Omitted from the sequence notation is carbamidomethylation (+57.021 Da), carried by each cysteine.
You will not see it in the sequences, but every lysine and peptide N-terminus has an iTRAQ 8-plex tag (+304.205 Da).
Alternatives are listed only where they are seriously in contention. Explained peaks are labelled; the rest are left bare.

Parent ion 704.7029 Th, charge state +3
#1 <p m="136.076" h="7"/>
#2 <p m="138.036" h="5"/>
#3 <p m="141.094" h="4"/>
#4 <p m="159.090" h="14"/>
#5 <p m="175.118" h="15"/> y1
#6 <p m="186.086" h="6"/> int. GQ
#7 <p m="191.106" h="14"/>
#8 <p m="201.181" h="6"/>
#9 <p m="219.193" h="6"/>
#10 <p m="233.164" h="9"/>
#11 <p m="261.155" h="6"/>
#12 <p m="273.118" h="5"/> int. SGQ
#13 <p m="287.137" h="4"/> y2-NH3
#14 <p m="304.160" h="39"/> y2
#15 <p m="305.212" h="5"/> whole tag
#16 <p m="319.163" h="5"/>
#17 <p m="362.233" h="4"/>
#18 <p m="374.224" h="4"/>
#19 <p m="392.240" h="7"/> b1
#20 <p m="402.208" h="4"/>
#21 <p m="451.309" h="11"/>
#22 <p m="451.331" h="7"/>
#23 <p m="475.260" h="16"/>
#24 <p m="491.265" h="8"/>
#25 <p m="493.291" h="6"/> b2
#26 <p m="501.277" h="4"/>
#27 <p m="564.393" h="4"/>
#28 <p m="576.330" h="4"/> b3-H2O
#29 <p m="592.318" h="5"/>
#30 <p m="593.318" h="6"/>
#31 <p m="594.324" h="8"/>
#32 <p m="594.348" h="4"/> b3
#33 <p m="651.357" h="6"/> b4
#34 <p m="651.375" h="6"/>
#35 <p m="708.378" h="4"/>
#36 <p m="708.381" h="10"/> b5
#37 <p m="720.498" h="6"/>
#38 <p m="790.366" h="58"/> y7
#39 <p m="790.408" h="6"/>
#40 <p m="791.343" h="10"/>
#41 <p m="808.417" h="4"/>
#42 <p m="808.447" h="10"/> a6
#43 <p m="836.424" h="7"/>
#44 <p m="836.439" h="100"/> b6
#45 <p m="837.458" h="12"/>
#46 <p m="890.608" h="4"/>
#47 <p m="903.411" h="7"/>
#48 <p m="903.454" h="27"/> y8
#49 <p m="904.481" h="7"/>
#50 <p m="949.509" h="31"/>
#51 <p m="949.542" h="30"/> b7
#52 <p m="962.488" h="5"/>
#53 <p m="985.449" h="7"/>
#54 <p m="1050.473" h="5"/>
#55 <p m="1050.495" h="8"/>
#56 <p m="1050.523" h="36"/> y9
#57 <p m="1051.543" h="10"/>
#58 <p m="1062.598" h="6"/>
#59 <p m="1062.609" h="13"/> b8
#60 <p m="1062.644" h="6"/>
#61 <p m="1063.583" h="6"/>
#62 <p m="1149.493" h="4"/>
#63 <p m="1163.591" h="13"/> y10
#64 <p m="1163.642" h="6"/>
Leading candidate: STTGGQILFLSGQVDER
Certainty: confident
Error: -14.0 ppm
Bonds covered: 12 of 16
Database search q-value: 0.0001
Residues whose order the peaks leave open: S11-D15

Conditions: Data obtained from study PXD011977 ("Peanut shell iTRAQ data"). The sample analysed here came from Arachis hypogaea. The sample: run type: fraction series; material: shell; extract: high-pH reversed-phase peptide fraction; itraq channels: mixed treatment conditions. The digesting enzyme was trypsin. Acquisition instrument: TripleTOF 5600.